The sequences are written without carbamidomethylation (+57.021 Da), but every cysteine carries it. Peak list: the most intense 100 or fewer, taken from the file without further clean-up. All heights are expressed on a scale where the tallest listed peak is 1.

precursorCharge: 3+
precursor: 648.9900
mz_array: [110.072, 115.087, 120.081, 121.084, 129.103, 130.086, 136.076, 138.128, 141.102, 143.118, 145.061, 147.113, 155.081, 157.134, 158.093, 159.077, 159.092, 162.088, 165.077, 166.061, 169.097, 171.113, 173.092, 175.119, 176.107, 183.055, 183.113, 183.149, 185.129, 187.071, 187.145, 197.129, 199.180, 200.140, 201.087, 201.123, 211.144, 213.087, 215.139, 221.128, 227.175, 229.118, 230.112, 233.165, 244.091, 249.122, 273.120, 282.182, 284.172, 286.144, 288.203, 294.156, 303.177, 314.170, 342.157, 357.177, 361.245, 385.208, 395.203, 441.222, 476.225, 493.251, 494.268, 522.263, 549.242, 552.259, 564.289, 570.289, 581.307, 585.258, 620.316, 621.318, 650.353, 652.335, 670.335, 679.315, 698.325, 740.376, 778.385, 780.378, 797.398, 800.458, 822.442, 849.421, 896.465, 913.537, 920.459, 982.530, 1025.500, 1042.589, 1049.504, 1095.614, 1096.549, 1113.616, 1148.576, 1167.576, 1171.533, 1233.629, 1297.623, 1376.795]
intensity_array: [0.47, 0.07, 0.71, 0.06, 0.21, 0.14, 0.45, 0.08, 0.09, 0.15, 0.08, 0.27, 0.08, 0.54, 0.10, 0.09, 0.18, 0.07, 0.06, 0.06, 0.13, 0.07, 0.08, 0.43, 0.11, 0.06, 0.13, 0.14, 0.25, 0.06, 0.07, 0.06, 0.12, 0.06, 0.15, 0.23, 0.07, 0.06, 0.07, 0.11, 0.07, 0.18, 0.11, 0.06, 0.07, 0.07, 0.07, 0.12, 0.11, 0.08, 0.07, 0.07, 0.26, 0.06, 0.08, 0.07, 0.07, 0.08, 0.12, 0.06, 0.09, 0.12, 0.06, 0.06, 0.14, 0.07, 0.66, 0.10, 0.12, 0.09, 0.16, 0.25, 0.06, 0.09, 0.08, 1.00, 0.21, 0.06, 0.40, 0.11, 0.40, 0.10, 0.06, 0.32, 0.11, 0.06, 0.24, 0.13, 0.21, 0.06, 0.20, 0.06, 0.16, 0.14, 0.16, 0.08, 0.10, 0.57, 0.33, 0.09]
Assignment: LDQFGHVVEAAVDAW(kyn)GAR
Assignment confidence: 90%
Lower-ranked matches: none in contention
Mods: oxidation to kynurenine on W15 | Elemental formula: C86H129N25O27 | Calculated mass: 1943.9490 Da | Mass error: -0.4 ppm | Explained intensity: 51% | Stretches of unproven order: L1-D2, F4-H6, G16-A17
Peak annotations: 175.119 y1, 303.177 y3, 493.251 y4, 564.289 y5, 679.315 y6, 778.385 y7, 849.421 y8, 920.459 y9, 1049.504 y10, 1148.576 y11, 229.118 b2, 357.177 b3, 698.325 b6, 797.398 b7, 896.465 b8, 1025.500 b9, 1096.549 b10, 1167.576 b11, 158.093 y1-NH3, 476.225 y4-NH3, 201.123 a2, 670.335 a6, 143.118 internal AV-CO, 159.077 internal DA-CO, 171.113 internal AV, 173.092 internal EA-CO, 187.071 internal DA, 201.087 internal EA, 244.091 internal DQ, 294.156 internal GHV, 342.157 internal FGH, 441.222 internal FGHV, 110.072 imm H, 120.081 imm F, 159.092 imm W, 121.084 imm F iso1

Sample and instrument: Organisms in this study: Spodoptera frugiperda and Trichoplusia ni. Experimental condition: strain: Sf21; material: cells; extract: tryptic peptides, high pH reversed-phase prefractionated; method: MaxQuant Andromeda peak list, HCD FTMS. Digestion protease: trypsin. Where isotope peaks gave a fragment's charge, it was converted to its singly charged m/z.